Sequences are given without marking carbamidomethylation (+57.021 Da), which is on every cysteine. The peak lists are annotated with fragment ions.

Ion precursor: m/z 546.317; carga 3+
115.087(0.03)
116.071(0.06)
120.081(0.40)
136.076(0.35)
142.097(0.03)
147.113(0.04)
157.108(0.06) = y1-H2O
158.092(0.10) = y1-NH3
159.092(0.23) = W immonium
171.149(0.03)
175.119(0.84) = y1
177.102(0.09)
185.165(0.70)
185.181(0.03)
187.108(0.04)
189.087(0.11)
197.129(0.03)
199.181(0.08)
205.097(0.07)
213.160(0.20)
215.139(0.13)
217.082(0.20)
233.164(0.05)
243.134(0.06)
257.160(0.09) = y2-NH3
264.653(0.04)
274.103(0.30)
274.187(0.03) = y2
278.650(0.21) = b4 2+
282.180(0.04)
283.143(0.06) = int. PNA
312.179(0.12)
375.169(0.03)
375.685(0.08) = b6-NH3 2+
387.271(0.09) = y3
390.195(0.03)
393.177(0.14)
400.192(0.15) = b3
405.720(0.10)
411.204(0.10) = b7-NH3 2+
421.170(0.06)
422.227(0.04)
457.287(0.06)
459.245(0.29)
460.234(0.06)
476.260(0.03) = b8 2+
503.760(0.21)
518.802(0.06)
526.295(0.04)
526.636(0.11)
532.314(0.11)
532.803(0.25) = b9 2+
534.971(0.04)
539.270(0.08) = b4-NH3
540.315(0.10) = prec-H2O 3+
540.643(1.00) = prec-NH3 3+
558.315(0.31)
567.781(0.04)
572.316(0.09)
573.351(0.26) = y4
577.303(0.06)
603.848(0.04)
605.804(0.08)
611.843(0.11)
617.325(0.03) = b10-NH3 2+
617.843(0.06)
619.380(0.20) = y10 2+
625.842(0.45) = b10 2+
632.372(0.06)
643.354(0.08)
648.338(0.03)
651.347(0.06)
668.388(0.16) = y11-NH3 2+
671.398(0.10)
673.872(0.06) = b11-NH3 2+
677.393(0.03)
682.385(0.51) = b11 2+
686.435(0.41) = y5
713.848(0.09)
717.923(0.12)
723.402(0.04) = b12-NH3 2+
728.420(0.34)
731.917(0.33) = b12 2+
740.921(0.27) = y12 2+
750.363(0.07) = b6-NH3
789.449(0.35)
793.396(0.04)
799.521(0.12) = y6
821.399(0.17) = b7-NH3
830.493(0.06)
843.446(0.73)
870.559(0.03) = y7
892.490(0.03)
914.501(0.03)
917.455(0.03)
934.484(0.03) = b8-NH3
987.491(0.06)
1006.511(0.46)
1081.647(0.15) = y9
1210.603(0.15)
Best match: RQDRPNAILWLVR (0.99)
Modified residues: none | Calculated mass: 1635.9321 Da | Share of listed intensity explained: 45% | Bonds covered: 10 of 12 | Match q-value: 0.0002 | Neutral mass: 1635.929 Da | Order taken from the database: Q2-D3, P5-N6
Further peaks fit a co-eluting peptide: LVSEGFYDGIVFHR, charge 3, m/z 546.95; its peaks: 213.160 b2 | 312.179 y2 | 459.245 y3 | 558.315 y4 | 671.398 y5 | 728.420 y6 | 843.446 y7 | 1006.511 y8 | 1210.603 y10

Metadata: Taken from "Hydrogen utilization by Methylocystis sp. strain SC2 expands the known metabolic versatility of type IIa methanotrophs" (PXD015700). organism=Methylocystis hydrogenophila. The sample: strain: SC2; material: cells. Protein cleavage by trypsin. The data come from Q Exactive.